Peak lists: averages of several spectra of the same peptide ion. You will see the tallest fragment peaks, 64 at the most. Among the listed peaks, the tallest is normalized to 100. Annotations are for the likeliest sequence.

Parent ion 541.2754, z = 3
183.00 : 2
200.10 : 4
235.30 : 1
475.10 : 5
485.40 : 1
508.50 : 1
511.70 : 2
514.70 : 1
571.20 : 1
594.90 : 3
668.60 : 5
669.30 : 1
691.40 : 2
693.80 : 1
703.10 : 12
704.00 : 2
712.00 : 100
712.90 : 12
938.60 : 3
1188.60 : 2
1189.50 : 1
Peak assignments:
| m/z | ion |
|---|---|
| 691.40 | y7 |
| 938.60 | y10 |
| 1188.60 | y12 |
| 594.90 | y12^2 |
| 712.00 | y14^2 |
| 475.10 | y14^3 |
| 200.10 | b2 |
| 703.10 | y14-H2O^2 |
| 1189.50 | y12 M+1 |
Possible peptides:
#1 AQPHHLGSCGSVTVTK (prob. 0.90)
Calculated mass: 1620.8042 Da

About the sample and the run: Sample source (organism): Schizosaccharomyces pombe. The technique used to fragment the peptides was CID. Expect fragment mass errors of up to 0.5 m/z.